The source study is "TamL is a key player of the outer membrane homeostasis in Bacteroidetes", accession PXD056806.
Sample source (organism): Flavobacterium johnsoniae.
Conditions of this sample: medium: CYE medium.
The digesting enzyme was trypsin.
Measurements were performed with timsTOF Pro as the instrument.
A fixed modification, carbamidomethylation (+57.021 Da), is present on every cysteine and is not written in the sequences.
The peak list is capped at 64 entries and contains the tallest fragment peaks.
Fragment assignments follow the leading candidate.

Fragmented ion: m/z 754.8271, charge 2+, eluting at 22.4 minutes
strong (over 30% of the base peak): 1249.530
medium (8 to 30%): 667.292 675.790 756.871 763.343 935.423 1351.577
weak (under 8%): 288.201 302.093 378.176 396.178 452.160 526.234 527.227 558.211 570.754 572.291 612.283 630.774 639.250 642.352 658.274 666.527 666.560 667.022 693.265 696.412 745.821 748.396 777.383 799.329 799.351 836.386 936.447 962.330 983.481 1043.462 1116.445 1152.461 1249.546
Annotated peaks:
* 288.20 = y2
* 763.34 = y6
* 935.42 = y8
* 1152.46 = y10
* 1249.53 = y11
* 675.79 = y12 2+
* 667.29 = y12-NH3 2+
* 745.82 = parent-H2O 2+
Proposed peptides:
#1 ASTPGCTAEACDLR - good
Elemental formula: C58H97N19O24S2
Precursor mass error: +0.1 ppm
Backbone bonds with an ion: 6 of 13
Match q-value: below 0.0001
Precursor neutral mass: 1507.640 Da